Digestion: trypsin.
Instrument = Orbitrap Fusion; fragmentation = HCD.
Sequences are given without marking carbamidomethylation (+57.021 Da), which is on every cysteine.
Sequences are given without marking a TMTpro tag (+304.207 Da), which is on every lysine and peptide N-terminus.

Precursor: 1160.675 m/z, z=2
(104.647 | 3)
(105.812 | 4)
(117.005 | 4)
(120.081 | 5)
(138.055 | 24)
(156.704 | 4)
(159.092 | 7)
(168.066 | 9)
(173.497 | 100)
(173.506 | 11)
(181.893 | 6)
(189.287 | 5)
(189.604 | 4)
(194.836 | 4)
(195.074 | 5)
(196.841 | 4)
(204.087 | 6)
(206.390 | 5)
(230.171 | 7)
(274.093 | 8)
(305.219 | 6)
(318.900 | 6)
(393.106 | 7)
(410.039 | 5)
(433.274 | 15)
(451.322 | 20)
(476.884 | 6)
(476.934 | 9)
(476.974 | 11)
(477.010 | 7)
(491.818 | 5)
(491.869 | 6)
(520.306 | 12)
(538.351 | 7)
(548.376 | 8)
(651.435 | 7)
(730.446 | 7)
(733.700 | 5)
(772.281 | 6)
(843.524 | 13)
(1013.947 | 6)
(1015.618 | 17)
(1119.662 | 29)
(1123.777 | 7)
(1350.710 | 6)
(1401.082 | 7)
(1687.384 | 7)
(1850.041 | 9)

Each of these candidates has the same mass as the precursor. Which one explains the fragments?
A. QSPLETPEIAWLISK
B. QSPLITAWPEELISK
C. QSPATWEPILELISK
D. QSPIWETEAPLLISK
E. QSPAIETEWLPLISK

The answer is B.

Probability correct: 99%
Peaks accounted for:
1119.662  y7+
451.322  y1+
1015.618  b7+
433.274  b1+
843.524  b5+
520.306  b2+
730.446  b4+
159.092  immonium W
538.351  y2+
651.435  y3+